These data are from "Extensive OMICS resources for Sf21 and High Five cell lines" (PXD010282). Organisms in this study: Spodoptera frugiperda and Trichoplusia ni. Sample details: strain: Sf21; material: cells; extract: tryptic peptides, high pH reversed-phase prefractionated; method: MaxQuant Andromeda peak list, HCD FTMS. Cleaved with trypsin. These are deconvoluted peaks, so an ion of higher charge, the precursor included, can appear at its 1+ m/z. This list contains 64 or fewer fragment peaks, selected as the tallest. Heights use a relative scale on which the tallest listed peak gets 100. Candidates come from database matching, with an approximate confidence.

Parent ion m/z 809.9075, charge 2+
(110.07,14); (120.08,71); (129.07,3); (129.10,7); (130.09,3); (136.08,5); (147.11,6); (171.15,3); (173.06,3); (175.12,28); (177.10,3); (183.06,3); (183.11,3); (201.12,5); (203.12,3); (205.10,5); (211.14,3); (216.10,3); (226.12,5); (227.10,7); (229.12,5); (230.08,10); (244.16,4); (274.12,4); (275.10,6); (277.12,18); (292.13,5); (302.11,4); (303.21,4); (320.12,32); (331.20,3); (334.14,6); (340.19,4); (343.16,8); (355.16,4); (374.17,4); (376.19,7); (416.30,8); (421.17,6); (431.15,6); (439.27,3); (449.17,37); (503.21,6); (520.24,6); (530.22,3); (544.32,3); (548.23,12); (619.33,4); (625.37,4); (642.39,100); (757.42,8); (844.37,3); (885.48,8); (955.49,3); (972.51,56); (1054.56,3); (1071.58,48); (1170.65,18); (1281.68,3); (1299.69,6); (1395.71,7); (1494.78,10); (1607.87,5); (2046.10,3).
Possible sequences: {"DGFEVVSQDPELKR": "very strong, 99%"}
Modified residues: none
Molecular formula: C70H111N19O25
From protein: Putative rRNA methyltransferase (LOC118266731, A0A2H1VBU3)
Residues: 626-639
Protein's organism: Spodoptera frugiperda
Observed mass: 1617.800 Da
Stretches of unproven order: D1-G2, P10-E11
Peak assignments:
mz,ion
120.08,Imm-F
173.06,b2
175.12,y1
177.10,int. GF-CO
201.12,int. EV-CO
205.10,int. GF
216.10,int. SQ
227.10,int. PE
229.12,int. EV
277.12,int. FE
292.13,a3
302.11,b3-H2O
303.21,y2
320.12,b3
334.14,int. GFE
340.19,int. PEL
376.19,int. FEV
416.30,y3
421.17,a4
431.15,b4-H2O
449.17,b4
520.24,a5
530.22,b5-H2O
548.23,b5
625.37,y5-NH3
642.39,y5
757.42,y6
885.48,y7
955.49,y8-NH3
972.51,y8
1054.56,y9-NH3
1071.58,y9
1170.65,y10
1281.68,y11-H2O
1299.69,y11